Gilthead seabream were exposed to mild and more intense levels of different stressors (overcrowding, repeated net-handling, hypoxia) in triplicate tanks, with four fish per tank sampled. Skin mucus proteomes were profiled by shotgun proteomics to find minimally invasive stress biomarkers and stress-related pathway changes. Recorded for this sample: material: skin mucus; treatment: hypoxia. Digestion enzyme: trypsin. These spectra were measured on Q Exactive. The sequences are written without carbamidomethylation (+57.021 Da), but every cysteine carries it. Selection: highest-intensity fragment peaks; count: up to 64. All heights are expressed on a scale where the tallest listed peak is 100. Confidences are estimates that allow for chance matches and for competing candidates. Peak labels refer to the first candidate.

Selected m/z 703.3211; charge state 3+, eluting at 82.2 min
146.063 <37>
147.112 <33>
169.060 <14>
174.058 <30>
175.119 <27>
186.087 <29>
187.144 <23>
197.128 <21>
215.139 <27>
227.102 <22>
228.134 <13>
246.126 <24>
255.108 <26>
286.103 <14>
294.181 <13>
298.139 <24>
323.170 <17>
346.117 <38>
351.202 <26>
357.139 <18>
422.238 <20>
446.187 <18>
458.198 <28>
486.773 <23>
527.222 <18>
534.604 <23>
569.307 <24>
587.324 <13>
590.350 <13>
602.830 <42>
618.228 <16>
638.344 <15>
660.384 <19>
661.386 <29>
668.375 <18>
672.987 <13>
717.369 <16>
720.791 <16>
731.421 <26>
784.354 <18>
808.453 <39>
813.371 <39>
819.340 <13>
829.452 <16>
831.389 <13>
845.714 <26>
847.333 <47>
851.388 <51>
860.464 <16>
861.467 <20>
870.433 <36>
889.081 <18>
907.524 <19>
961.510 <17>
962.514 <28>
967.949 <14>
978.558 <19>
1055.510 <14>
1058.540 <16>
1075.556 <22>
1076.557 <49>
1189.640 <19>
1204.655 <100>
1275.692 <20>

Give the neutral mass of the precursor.
2106.941 Da, from (m/z − 1.00728) × 3.

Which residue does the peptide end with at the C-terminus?
The residue is lysine (K).

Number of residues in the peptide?
18 residues.

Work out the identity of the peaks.
y(1) 147.112; y(2) 294.181; y(3) 351.202; y(4) 422.238; y(5) 569.307; y(6) 668.375; y(8) 870.433; y(10) 1055.510; y(17)++ 967.949; b(1) 174.058; b(8)++ 527.222; b(12)++ 720.791; a(1) 146.063

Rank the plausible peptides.
(+42.01)-MEQNHKQDGQSDVFAGFK [99%]
Probably mixed in: ANCIDSTAAPEAVFASEVKK/3 at m/z 703.35, with b(2) 186.087; b(3) 346.117; y(5) 590.350; y(6) 661.386; y(7) 808.453; y(8) 907.524; y(9) 978.558; y(11) 1204.655; y(12) 1275.692